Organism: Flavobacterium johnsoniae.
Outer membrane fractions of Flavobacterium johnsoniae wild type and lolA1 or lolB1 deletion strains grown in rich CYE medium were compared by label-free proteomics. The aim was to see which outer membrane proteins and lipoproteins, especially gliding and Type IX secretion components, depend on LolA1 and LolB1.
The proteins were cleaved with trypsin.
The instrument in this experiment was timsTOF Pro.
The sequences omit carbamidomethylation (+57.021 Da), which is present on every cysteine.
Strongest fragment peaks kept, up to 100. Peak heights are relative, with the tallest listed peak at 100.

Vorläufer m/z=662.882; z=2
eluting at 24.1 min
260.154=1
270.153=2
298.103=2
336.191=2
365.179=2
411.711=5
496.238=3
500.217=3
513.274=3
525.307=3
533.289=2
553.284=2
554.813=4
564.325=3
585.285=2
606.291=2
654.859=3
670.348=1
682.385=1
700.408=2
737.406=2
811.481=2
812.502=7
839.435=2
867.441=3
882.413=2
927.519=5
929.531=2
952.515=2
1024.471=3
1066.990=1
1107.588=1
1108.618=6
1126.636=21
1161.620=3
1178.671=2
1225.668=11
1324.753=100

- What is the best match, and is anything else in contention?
  VVAQDLRGPELK, probability 0.99

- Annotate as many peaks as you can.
  496.238 (b5-NH3), 513.274 (b5), 525.307 (y5-H2O), 533.289 (b10^2), 554.813 (y10-H2O^2), 682.385 (y6-NH3), 812.502 (y7), 927.519 (y8), 1108.618 (y10-H2O), 1126.636 (y10), 1161.620 (b11-NH3), 1178.671 (b11), 1225.668 (y11)

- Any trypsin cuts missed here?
  1, after R7.

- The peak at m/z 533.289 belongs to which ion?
  Assignment for m/z 533.289: b10^2, i.e. the first 10 residues (VVAQDLRGPE), charge 2+.

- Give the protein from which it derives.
  Thioredoxin-like (SAMN05444388_107101, A0A1M5QNC0), residues 71 to 82.

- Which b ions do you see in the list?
  b5, b10 and b11.